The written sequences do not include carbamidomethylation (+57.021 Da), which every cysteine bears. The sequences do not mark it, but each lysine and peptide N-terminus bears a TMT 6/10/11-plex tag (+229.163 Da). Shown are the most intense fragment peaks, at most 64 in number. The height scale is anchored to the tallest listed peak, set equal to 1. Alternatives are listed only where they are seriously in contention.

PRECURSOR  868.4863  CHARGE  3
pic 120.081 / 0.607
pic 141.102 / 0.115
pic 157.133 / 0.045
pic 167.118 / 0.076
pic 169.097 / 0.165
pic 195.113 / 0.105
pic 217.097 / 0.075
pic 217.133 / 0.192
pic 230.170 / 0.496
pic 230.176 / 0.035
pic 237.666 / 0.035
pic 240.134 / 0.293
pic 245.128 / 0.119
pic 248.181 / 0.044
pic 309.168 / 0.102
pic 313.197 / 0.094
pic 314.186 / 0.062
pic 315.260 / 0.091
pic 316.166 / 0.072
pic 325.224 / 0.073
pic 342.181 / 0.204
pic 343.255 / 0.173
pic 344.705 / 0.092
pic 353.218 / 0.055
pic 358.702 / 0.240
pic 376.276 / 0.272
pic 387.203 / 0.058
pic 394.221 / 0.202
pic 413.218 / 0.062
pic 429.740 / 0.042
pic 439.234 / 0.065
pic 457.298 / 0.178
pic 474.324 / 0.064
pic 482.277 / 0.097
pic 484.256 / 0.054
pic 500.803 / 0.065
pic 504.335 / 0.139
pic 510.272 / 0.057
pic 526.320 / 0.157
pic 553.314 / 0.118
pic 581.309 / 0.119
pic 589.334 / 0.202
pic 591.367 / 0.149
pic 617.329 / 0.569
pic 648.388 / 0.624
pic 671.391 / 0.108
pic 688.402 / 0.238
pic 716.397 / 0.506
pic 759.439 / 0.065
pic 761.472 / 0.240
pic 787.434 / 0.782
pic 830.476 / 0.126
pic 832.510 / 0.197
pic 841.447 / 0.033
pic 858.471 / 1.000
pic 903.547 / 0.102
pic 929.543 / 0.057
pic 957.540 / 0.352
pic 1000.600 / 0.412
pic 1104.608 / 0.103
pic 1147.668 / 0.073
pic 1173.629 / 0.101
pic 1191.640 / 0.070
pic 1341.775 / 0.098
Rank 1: INCVAAVFSAPPFPAAIGSQK
Chance of being right: 0.99
Elemental formula: C114[13C]8H193N27[15N]2O31S; Organism: Rattus norvegicus; Observed mass: 2602.437 Da
Fragment ions: 120.081 (imm(F)); 141.102 (int AP-CO); 167.118 (int PP-CO); 169.097 (int AP); 195.113 (int PP); 217.133 (int PF-CO); 230.170 (whole tag); 240.134 (int PAA); 245.128 (int PF); 315.260 (a1); 316.166 (int FPA); 342.181 (int PPF); 343.255 (b1); 353.218 (int PAAI); 376.276 (y1); 387.203 (int FPAA); 413.218 (int APPF); 439.234 (int PPFP); 457.298 (b2); 484.256 (int PFPAA); 500.803 (y8++); 504.335 (y2); 510.272 (int PPFPA); 581.309 (int PPFPAA); 589.334 (a3); 591.367 (y3); 617.329 (b3); 648.388 (y4); 671.391 (y11++); 688.402 (a4); 716.397 (b4); 759.439 (a5); 761.472 (y5); 787.434 (b5); 830.476 (a6); 832.510 (y6); 841.447 (b6-NH3); 858.471 (b6); 903.547 (y7); 929.543 (a7); 957.540 (b7); 1000.600 (y8); 1104.608 (b8); 1147.668 (y9); 1173.629 (b9-H2O); 1191.640 (b9); 1341.775 (y11)

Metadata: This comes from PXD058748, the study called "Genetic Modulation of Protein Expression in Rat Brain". This sample is of Rattus norvegicus origin. Recorded for this sample: material: whole brain. Protease used: trypsin. MS2 spectra: HCD, acquired on Orbitrap Fusion.